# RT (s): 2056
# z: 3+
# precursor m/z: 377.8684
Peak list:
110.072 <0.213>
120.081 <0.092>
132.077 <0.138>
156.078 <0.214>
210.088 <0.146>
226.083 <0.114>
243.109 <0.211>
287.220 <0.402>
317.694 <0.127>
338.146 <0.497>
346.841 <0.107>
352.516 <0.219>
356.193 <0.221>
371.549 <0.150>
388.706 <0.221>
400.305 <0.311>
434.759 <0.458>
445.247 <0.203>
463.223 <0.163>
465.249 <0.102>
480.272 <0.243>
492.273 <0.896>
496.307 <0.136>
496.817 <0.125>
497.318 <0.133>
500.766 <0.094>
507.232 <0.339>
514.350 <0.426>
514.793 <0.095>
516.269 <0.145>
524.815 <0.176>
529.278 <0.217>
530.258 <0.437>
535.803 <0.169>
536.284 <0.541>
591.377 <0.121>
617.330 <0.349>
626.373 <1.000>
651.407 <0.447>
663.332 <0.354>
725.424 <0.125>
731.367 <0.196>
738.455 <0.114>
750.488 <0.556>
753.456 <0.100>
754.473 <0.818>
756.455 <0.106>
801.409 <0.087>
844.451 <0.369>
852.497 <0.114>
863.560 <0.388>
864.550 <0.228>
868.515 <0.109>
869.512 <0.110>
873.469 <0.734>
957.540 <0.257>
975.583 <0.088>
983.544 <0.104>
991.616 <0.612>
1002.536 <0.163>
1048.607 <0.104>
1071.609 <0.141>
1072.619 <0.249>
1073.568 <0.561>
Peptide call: NQLPRKNDF
Estimated confidence: high, 99%
Not ruled out: nothing close
Chemical formula: C49H78N16O15
Monoisotopic mass: 1130.5833 Da
Matched intensity: 38%
From protein: Programmed cell death protein 2 (PDCD2, Q16342)
Position in protein: 98-106
Matched peaks:
  120.081 immonium F
  132.077 c1
  226.083 b2-NH3
  243.109 b2
  356.193 b3
  388.706 y6²⁺
  434.759 c7²⁺
  445.247 y7²⁺
  492.273 c8²⁺
  500.766 y8-NH3²⁺
  507.232 z4
  626.373 c5
  663.332 z5
  753.456 c6-H
  754.473 c6
  868.515 c7
  869.512 c7 iso1
  873.469 z7
  983.544 c8
  1002.536 z8+H

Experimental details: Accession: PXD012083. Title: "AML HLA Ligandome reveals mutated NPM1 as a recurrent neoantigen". Source organism: Homo sapiens. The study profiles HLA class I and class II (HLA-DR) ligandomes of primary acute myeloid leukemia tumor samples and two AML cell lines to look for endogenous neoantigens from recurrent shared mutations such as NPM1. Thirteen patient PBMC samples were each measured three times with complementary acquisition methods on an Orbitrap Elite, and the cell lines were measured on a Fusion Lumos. Recorded for this sample: clinical group: acute myeloid leukemia; extract: HLA-bound peptides (immunoprecipitation). Digestion protocol: none (no protease). The technique used to fragment the peptides was EThcD.